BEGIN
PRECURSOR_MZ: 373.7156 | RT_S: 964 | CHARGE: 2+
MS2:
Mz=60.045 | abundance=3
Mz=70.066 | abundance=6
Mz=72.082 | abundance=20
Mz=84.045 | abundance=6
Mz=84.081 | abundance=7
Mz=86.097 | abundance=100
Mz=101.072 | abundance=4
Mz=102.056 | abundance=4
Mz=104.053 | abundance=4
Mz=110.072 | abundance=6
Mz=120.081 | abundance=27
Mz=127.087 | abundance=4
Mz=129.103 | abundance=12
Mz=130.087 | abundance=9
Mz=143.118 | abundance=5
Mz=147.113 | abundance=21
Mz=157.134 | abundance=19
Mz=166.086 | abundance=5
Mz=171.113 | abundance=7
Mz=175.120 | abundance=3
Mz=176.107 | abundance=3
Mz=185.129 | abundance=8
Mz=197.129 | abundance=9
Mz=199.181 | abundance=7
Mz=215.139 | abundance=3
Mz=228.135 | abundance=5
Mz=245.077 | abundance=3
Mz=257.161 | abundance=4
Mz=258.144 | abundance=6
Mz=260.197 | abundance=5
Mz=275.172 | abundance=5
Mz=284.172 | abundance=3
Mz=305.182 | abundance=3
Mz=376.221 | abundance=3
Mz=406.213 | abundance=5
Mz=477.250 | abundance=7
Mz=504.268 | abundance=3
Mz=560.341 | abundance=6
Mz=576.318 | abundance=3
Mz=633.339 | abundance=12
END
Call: LGVAMQK
Probability correct: 0.99
Modifications: none | Elemental formula: C32H59N9O9S | Error: +1.3 ppm | Share of listed intensity explained: 64% | Bonds covered: 6 of 6
Identified fragments: 86.097 [Imm-L/I] | 147.113 [y1] | 72.082 [Imm-V] | 129.103 [y1-18] | 633.339 [y6] | 130.087 [y1-17] | 477.250 [y4] | 171.113 [b2] | 84.081 [Imm-K-17] | 84.045 [Imm-Q-17] | 258.144 [y2-17] | 143.118 [a2] | 228.135 [internal GVA] | 406.213 [y3] | 275.172 [y2] | 101.072 [Imm-Q] | 257.161 [y2-18] | 104.053 [Imm-M] | 576.318 [y5]

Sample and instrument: The proteins were cleaved with trypsin. The technique used to fragment the peptides was HCD.